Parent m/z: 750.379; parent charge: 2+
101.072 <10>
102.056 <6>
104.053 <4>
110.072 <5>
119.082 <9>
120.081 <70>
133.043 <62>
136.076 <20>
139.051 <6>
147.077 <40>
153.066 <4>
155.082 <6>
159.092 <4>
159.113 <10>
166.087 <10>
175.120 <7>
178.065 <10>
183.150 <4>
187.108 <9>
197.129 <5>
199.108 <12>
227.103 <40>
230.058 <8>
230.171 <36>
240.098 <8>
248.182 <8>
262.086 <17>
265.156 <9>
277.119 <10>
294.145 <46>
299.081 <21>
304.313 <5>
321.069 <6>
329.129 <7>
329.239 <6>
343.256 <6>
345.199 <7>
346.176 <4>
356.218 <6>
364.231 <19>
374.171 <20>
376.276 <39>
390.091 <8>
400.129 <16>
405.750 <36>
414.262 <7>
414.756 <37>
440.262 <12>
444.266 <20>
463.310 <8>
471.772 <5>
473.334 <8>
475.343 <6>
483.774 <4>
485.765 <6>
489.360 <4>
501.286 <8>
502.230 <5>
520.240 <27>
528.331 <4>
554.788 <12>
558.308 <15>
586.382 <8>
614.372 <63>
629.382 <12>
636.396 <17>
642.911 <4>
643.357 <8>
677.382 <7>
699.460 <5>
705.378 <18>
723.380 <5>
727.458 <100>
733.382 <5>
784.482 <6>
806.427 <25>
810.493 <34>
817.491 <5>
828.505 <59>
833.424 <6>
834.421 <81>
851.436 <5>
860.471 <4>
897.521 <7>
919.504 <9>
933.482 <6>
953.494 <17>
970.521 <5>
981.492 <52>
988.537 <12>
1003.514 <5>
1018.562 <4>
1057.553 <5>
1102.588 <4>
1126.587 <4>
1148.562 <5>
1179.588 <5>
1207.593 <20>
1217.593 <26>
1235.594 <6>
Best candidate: [TMT6plex]-VDGLLTC[Carbamidomethyl]C[Carbamidomethyl]SVF (secure)
Modifications: a TMT 6/10/11-plex tag on the N-terminus, carbamidomethylation on C7 and carbamidomethylation on C8 | Calculated mass: 1498.7363 Da | Matched intensity: 35% | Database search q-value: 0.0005 | Protein's organism: Rattus norvegicus | Observed mass: 1498.743 Da | Order taken from the database: none
Ion assignments:
y1 +F 166.087
y2 +V 265.156
b1 +[TMT6plex]-V 329.239
b2 +D 444.266
b3 +G 501.286
b4 +L 614.372
b5 +L 727.458
b6 +T 828.505
b7 +C[Carbamidomethyl] 988.537
b8 +C[Carbamidomethyl] 1148.562
b9 +S 1235.594
b6-H2O 810.493
b7-H2O 970.521
b9-H2O 1217.593
a4 586.382
a5 699.460
F immonium 120.081
C(cam) immonium 133.043
tag ion 230.171

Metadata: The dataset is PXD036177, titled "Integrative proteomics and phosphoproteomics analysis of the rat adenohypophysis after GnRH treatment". Species sampled: Rattus norvegicus. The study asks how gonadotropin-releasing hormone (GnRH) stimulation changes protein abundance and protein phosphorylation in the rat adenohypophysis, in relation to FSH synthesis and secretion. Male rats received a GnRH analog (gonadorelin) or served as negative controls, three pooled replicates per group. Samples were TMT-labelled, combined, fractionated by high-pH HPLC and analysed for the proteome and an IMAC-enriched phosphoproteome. Sample conditions: material: adenohypophysis; multiplexed conditions: negative control and GnRH (gonadorelin) treated. enzyme=trypsin. Recorded with HCD fragmentation (instrument: Q Exactive HF).